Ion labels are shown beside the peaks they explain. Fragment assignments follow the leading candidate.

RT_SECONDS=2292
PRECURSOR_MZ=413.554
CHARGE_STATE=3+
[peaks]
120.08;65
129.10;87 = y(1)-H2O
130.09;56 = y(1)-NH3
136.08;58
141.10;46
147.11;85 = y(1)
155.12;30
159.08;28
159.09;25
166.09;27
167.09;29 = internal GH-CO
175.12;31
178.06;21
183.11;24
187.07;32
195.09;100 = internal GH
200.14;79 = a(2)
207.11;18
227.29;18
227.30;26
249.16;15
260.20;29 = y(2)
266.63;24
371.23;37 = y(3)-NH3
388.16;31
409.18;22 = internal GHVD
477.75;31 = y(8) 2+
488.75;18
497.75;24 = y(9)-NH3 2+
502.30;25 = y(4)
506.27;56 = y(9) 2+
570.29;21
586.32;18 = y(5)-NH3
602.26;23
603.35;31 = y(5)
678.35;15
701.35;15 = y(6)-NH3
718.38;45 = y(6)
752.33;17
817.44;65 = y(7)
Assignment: NLGHVDTNQLK
Posterior probability: 99%
Other candidates: nothing close
Modifications: none | Chemical formula: C52H87N17O18 | Intensity explained: 58% | Bond coverage: 8 of 10 | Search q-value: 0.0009 | Observed mass: 1237.640 Da | Residues the ladder does not order: N1-L2, N8-Q9

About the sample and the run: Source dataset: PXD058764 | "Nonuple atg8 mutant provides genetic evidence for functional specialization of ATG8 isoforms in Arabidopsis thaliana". Taxonomy: Arabidopsis thaliana. Seedlings in ½ MS or nitrogen-free ½ MS overnight, 50 µM biotin 1 h; streptavidin pull-down, on-bead trypsin digestion; nanoLC C18 120 min gradient, Orbitrap Exploris 480 DDA with FAIMS (CV −45/−60/−75 V). Experimental condition: strain: Col-0; material: seedlings, 7-day-old; extract: streptavidin pull-down of biotinylated proteins, on-bead trypsin digest. Protease: trypsin. These are HCD spectra acquired on Orbitrap Exploris 480.